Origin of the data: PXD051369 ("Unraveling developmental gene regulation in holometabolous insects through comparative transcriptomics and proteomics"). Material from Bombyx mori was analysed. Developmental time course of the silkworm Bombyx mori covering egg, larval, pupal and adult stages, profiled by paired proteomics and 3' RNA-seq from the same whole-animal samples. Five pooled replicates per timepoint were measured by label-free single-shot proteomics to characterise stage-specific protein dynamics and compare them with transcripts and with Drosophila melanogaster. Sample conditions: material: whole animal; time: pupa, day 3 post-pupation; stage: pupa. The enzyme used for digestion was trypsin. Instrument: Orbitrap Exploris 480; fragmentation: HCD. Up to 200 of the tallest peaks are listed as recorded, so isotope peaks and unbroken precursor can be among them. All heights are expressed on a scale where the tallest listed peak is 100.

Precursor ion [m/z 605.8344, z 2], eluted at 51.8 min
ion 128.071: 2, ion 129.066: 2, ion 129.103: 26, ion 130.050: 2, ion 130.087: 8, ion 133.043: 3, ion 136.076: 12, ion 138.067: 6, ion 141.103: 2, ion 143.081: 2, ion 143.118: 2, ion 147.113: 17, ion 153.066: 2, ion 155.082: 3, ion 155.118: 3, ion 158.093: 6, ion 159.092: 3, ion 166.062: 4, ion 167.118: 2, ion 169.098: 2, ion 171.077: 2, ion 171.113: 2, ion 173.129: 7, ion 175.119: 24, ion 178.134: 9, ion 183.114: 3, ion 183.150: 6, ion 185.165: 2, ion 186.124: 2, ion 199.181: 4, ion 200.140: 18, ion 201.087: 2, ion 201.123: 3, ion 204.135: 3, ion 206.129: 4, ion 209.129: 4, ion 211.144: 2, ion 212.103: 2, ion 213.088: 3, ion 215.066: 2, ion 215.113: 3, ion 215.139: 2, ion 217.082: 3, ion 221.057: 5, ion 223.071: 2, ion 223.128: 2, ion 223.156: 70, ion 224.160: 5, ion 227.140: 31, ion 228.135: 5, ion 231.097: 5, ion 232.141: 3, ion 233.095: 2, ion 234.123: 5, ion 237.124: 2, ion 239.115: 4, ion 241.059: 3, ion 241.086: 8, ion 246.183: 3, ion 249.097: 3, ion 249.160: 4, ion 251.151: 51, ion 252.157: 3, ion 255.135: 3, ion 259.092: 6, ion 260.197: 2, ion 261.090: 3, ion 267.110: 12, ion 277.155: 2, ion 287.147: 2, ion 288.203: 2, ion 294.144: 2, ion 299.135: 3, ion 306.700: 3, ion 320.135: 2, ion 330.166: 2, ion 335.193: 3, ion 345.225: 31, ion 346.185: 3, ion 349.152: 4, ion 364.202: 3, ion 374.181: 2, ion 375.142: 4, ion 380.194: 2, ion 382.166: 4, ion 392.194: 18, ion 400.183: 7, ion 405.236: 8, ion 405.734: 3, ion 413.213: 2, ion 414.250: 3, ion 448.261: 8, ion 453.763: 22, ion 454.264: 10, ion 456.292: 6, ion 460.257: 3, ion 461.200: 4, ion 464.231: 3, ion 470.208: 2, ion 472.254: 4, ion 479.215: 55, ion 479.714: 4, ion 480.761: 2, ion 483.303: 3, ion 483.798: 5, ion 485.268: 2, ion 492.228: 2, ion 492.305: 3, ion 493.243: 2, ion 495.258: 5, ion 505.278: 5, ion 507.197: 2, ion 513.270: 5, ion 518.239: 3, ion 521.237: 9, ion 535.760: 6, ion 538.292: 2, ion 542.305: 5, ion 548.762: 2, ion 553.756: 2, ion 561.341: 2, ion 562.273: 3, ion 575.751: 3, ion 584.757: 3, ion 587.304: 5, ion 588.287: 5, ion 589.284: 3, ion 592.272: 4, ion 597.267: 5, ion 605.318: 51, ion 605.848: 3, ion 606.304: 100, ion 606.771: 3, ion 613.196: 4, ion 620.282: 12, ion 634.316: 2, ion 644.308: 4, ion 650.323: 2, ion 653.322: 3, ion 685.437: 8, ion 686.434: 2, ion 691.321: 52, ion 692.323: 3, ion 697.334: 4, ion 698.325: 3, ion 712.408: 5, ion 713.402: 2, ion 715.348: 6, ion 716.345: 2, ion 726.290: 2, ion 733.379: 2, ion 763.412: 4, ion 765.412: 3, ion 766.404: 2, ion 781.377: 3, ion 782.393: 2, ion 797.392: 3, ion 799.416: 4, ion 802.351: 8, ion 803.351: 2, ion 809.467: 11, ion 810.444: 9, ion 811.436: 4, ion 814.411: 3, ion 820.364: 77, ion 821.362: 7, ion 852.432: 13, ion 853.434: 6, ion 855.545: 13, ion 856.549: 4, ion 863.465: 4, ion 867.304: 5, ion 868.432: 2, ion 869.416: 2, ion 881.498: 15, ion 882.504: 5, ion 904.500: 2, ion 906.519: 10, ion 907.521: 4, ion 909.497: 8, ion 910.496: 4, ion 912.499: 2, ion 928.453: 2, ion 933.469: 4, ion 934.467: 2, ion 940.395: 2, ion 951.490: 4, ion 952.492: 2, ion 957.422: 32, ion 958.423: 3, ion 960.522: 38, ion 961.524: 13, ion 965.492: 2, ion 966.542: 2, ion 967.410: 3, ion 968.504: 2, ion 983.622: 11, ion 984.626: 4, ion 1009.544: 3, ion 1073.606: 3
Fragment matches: 129.103 [y1-H2O] | 130.087 [y1-NH3] | 147.113 [y1] | 223.156 [a2] | 224.160 [a2 isotope] | 246.183 [y2] | 251.151 [b2] | 252.157 [b2 isotope] | 299.135 [int. PSN] | 400.183 [int. PSNT] | 448.261 [y4] | 472.254 [y9-NH3 2+] | 480.761 [y9 2+] | 513.270 [int. PSNTI] | 561.341 [y5] | 644.308 [int. PSNTIM] | 650.323 [b6] | 763.412 [b7] | 863.465 [y8] | 960.522 [y9] | 961.524 [y9 isotope] | 965.492 [b9] | 1073.606 [y10]
Best match: HLPSNTIMAVK, 99%
Modifications: none; Monoisotopic mass: 1209.6540 Da; Error: +0.2 ppm; Intensity explained: 20%; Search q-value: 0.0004; Neutral mass: 1209.654 Da